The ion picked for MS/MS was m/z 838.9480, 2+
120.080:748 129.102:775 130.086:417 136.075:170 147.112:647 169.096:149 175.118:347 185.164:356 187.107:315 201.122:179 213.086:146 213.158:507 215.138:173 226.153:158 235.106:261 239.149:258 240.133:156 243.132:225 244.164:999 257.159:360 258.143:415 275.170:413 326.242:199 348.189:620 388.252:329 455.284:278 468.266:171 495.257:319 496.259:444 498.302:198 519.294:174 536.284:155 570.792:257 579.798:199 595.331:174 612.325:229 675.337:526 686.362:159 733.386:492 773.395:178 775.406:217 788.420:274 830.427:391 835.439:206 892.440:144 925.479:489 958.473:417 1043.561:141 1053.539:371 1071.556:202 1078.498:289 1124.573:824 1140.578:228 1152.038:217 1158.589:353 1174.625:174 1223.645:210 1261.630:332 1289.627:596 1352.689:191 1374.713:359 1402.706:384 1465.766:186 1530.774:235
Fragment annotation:
129.102: y1-H2O
130.086: y1-NH3
147.112: y1
239.149: b2-NH3
257.159: y2-H2O
258.143: y2-NH3
275.170: y2
388.252: y3
496.259: y9 2+
498.302: b4
519.294: y4
536.284: b10 2+
570.792: b11-H2O 2+
579.798: b11 2+
686.362: b6
773.395: b7
958.473: b9
1043.561: a10
1053.539: b10-H2O
1071.556: b10
1140.578: b11-H2O
1158.589: b11
1261.630: a12
1289.627: b12
1374.713: a13
1402.706: b13
1530.774: b14
Best match: VRLEGMSGQLSMLQK [firm]
Mods: none
Error: +3.9 ppm
Intensity explained: 43%
Bond coverage: 9 of 14
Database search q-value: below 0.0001
Protein match: Lamin A (LMNA, A0A671W445)
Location: 290-304
Neutral mass: 1675.881 Da
Residues the ladder does not order: V1-E4, G5-M6, G8-Q9

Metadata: The biological material was derived from Sparus aurata. Peptides were produced with trypsin as the protease. Instrument used: Q Exactive.